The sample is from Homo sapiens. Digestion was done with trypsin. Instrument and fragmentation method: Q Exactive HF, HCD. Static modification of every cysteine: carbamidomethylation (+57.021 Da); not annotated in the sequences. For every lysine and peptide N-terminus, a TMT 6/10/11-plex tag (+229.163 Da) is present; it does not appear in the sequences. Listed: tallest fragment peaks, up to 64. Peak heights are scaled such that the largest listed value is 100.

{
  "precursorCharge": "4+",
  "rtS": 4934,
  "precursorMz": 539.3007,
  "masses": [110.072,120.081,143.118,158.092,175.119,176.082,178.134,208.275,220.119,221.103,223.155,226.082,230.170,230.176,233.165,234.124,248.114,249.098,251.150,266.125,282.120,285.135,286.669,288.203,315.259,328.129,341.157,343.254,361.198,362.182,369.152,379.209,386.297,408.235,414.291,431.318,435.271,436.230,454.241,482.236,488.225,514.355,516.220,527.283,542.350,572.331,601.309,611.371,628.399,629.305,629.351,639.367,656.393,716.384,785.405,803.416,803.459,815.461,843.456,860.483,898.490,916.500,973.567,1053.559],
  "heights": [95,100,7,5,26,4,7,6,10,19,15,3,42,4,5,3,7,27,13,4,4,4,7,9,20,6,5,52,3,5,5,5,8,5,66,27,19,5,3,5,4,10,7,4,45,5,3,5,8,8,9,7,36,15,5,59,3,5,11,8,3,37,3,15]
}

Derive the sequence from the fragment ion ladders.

For the precursor at m/z 539.3007 in charge state 4+, the neutral mass is 2153.174 Da.

y series, read from the C-terminus, starting from water plus a proton (19.018):
y1 175.119: +156.101 = R
y2 288.203: +113.084 = L/I
y3 435.271: +147.068 = F
y4 572.331: +137.060 = H
y5 629.351: +57.020 = G
y6 716.384: +87.033 = S
y7 803.416: +87.032 = S
y8 916.500: +113.084 = L/I
y9 1053.559: +137.059 = H
Final y -> MH+: 1100.62 = a gap (residues unknown)

b ions: N-terminus first, starting mass one proton (1.007):
b1 343.254: +342.247 = L/I with the terminal +229.16
b2 414.291: +71.037 = A
b3 542.350: +128.059 = Q
b4 656.393: +114.043 = N
b5 803.459: +147.066 = F
b6 860.483: +57.024 = G
b7 973.567: +113.084 = L/I

From b 973.567, y 1053.559 and the neutral mass: 128.06 = Q

matched_peptide = IAQNFGLQHLSSGHFLR; calculated_mass = 2153.170 Da. Caveat: nothing in these steps tells L from I.

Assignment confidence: 99%
Annotation: 175.119 is y1 | 288.203 is y2 | 435.271 is y3 | 572.331 is y4 | 286.669 is y4++ | 629.351 is y5 | 716.384 is y6 | 803.416 is y7 | 916.500 is y8 | 1053.559 is y9 | 527.283 is y9++ | 343.254 is b1 | 414.291 is b2 | 542.350 is b3 | 656.393 is b4 | 803.459 is b5 | 860.483 is b6 | 973.567 is b7 | 158.092 is y1-NH3 | 785.405 is y7-H2O | 898.490 is y8-H2O | 639.367 is b4-NH3 | 843.456 is b6-NH3 | 315.259 is a1 | 386.297 is a2 | 514.355 is a3 | 628.399 is a4 | 223.155 is internal-HL-CO | 251.150 is internal-HL | 266.125 is internal-QH | 282.120 is internal-SGH | 285.135 is internal-HF | 369.152 is internal-SSGH | 379.209 is internal-LQH | 436.230 is internal-GLQH | 110.072 is imm(H) | 120.081 is imm(F) | 230.170 is tag ion